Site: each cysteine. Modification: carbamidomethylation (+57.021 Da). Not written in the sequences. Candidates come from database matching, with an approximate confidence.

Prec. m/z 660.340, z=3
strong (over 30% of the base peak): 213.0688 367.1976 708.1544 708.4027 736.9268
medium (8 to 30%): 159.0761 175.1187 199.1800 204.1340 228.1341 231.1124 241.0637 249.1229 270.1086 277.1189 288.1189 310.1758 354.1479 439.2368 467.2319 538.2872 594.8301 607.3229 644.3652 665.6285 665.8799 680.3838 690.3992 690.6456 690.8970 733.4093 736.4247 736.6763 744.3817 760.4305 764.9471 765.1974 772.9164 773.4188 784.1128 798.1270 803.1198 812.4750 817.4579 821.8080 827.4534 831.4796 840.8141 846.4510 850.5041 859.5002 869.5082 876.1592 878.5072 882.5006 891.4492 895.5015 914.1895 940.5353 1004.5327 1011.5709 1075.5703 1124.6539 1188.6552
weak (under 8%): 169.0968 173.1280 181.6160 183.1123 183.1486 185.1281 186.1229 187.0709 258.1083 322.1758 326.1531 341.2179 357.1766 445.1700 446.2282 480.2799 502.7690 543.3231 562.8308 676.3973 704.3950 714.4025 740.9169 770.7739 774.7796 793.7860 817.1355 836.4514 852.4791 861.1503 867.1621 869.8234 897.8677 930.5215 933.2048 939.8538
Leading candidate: GTEFEGAVIALFHLM(ox)ATR (0.99)
Modified residues: oxidation on M15; Theoretical neutral mass: 1977.9982 Da; Intensity explained: 27%; Bond coverage: 11 of 17; Residues the ladder does not order: G1-T2, E5-A7, L14-T17
Matched peaks: [(159.0761, "b2"), (175.1187, "y1"), (228.1341, "int. GAV"), (258.1083, "int. EGA"), (270.1086, "b3-H2O"), (288.1189, "b3"), (341.2179, "int. GAVI"), (357.1766, "int. EGAV"), (446.2282, "y7^2"), (502.7690, "y8^2"), (538.2872, "y9^2"), (543.3231, "y5-CH4SO"), (562.8308, "y10-CH4SO^2"), (594.8301, "y10^2"), (607.3229, "y5"), (644.3652, "y11^2"), (680.3838, "y6-CH4SO"), (740.9169, "y14-CH4SO^2"), (744.3817, "y6"), (772.9164, "y14^2"), (773.4188, "y14^2 M+1"), (827.4534, "y7-CH4SO"), (846.4510, "y15^2"), (891.4492, "y7"), (940.5353, "y8-CH4SO"), (1004.5327, "y8"), (1011.5709, "y9-CH4SO"), (1075.5703, "y9"), (1124.6539, "y10-CH4SO"), (1188.6552, "y10")]

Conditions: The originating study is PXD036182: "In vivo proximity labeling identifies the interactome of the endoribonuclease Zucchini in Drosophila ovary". The sample was sourced from Drosophila melanogaster. Proteolysis: trypsin. The spectra come from Orbitrap Eclipse, and fragmentation was by HCD.